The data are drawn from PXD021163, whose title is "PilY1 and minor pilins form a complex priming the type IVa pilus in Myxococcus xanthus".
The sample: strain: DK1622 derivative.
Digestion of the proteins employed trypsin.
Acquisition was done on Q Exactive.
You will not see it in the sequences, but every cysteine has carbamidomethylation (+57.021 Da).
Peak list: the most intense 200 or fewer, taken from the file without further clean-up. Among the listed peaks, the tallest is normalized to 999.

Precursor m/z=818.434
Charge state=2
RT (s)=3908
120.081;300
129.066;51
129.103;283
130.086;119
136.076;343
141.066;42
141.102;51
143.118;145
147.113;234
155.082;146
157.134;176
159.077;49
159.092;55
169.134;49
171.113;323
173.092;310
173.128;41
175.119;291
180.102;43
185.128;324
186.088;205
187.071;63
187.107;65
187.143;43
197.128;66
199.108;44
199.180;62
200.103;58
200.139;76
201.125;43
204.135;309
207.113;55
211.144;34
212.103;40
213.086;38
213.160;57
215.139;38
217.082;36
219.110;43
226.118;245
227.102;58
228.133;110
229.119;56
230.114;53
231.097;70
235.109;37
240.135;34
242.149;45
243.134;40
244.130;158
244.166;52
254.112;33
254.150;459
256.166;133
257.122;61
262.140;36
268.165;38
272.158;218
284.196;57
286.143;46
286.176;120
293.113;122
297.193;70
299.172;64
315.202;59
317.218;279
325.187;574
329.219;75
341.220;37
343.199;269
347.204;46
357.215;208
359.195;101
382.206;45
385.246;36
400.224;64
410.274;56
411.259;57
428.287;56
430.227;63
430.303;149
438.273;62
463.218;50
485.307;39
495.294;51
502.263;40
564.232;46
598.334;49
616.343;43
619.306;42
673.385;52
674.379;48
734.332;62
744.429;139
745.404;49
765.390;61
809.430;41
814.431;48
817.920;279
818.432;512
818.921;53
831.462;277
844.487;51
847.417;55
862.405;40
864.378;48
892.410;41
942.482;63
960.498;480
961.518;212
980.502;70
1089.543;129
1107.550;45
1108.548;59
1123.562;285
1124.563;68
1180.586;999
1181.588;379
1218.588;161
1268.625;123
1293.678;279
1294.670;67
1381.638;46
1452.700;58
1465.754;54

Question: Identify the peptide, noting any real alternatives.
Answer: VATALGYESANELLGK [99%]

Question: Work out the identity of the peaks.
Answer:
mz,ion
1180.586,y11
325.187,b4-H2O
818.432,prec++
960.498,y9
254.150,b3-H2O
1181.588,y11 isotope
136.076,Y immonium
185.128,internal-AL
171.113,b2
173.092,internal-AT
204.135,y2
1123.562,y10
129.103,y1-H2O
1293.678,y12
317.218,y3
831.462,y8
343.199,b4
226.118,internal-ATA-H2O
147.113,y1
272.158,b3
357.215,internal-ATAL
186.088,internal-AN
157.134,internal-AL-CO
244.130,internal-ATA
430.303,y4
155.082,internal-AT-H2O
143.118,a2
744.429,y7
293.113,internal-YE
286.176,internal-TAL
130.086,y1-NH3
1124.563,y10 isotope
1294.670,y12 isotope
187.107,y2-NH3
942.482,y9-H2O
438.273,b5-H2O
315.202,a4
284.196,internal-LLG
1465.754,y14
244.166,a3
673.385,y6
495.294,b6-H2O
463.218,internal-LGYE
159.077,internal-SA
814.431,y8-NH3
242.149,internal-ALG
141.066,internal-SA-H2O
809.430,prec-H2O++
243.134,internal-EL
215.139,internal-EL-CO
268.165,internal-TAL-H2O
217.082,internal-ES

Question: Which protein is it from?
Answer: histidine kinase (MXAN_2386, Q1D9R7), residues 289 to 304.

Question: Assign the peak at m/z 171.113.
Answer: m/z 171.113 is due to b2, that is, the first 2 residues (VA), charge 1+.

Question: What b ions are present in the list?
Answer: b2, b3 and b4.